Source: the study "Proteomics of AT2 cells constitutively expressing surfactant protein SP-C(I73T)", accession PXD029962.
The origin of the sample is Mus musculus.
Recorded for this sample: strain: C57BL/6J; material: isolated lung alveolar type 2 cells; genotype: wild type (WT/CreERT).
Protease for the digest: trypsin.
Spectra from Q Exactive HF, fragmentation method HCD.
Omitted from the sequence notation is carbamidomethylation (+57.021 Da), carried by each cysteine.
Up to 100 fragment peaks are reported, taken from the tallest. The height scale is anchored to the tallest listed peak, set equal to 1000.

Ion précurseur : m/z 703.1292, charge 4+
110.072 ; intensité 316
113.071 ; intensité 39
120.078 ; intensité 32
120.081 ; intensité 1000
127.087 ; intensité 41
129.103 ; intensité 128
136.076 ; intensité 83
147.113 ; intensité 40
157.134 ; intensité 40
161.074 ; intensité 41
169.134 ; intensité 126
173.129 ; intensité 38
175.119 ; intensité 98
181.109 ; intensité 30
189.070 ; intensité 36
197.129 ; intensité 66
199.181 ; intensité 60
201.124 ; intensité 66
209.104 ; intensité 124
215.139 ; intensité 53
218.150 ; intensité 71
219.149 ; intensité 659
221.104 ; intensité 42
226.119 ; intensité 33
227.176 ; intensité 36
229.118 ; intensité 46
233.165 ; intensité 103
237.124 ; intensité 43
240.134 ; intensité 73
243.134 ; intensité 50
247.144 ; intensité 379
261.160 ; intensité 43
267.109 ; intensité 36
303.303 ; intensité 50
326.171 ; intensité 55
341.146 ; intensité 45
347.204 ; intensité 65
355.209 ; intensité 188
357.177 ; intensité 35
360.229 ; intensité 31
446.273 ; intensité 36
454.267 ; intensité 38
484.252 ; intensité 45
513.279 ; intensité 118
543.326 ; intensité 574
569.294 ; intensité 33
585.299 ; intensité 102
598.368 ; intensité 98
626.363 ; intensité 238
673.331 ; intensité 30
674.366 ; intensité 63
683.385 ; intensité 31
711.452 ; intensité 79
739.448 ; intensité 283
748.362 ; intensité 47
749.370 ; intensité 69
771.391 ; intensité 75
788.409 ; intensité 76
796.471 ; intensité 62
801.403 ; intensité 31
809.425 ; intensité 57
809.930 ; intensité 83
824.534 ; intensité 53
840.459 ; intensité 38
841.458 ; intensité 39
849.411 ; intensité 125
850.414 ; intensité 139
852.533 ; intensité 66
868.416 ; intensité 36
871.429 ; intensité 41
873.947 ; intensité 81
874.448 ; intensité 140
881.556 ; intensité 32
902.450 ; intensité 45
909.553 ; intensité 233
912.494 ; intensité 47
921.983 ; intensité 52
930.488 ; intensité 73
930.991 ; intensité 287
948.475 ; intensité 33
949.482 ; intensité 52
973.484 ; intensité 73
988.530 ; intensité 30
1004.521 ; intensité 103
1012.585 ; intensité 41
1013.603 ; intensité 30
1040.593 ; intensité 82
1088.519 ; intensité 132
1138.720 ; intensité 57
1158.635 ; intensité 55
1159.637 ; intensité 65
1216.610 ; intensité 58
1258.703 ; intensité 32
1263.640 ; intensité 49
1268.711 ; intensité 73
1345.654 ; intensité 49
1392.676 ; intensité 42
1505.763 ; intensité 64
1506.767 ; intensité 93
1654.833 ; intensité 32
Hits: {"GRDLAILLGMLDPVEKDANNMPVTAR": "strong"}
PTMs: none; Chemical formula: C120H205N35O38S2; Monoisotopic mass: 2808.4626 Da; Mass error: +8.9 ppm; Share of listed intensity explained: 30%; Backbone bonds with an ion: 19 of 25; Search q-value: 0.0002; Protein match: Peroxiredoxin-6 (Prdx6, Q6A0D0); Observed mass: 2808.488 Da; Order not shown by the fragments: G1-A5, L11-D12, T24-A25
Matched peaks: {"175.119": "y1", "326.171": "int(LDP)", "347.204": "y3", "446.273": "y4", "454.267": "int(PVEK)", "513.279": "b5", "543.326": "y5", "569.294": "int(PVEKD)", "598.368": "a6", "626.363": "b6", "673.331": "y12(2+)", "674.366": "y6", "683.385": "b13(2+)", "711.452": "a7", "739.448": "b7", "771.391": "y14(2+)", "788.409": "y7", "824.534": "a8", "852.533": "b8", "881.556": "a9", "902.450": "y8", "909.553": "b9", "973.484": "y9", "1040.593": "b10", "1088.519": "y10", "1216.610": "y11", "1268.711": "b12", "1345.654": "y12"}